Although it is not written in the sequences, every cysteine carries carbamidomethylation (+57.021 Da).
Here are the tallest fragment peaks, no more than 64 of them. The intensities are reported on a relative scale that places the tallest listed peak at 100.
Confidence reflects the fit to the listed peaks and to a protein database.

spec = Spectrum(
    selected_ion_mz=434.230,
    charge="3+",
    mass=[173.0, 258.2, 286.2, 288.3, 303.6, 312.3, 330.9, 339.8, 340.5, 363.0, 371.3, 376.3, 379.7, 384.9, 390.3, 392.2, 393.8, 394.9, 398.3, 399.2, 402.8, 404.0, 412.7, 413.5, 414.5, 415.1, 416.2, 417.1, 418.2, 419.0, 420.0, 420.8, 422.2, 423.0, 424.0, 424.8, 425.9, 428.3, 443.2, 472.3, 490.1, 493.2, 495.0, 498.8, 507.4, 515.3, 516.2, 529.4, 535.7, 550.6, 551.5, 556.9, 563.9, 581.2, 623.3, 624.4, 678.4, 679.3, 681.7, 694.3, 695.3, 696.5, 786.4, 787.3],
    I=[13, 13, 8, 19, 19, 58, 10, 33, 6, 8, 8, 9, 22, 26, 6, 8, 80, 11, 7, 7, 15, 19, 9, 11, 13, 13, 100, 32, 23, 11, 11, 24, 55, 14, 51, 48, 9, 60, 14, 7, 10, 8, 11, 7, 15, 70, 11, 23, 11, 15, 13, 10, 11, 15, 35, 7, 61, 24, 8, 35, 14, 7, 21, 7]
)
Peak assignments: 258.2 -> y4^2, 288.3 -> y2, 312.3 -> b7^2, 339.8 -> y5^2, 393.8 -> b8^2, 404.0 -> y6^2, 416.2 -> y3, 417.1 -> y3 M+1, 428.3 -> prec-H2O^3, 443.2 -> b9^2, 507.4 -> b10^2, 515.3 -> y4, 516.2 -> y4 M+1, 563.9 -> b11^2, 623.3 -> b7, 624.4 -> b7 M+1, 678.4 -> y5, 679.3 -> y5 M+1, 786.4 -> b8, 787.3 -> b8 M+1
Rank 1: GHTAAGQYVQLR, very high
Explained intensity: 51%
Protein match: FAD-binding FR-type domain-containing protein (KP509_08G048700, A0A8T2UAA9)
Observed mass: 1299.668 Da

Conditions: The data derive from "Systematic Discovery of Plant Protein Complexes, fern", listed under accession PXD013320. The origin of the sample is Ceratopteris richardii. Conditions of this sample: run type: fraction series; material: frond extract; extract: native extract, size exclusion chromatography. Proteins were digested with trypsin. Data were collected on Orbitrap Fusion. MS2 resolution: low (0.5 m/z tolerance).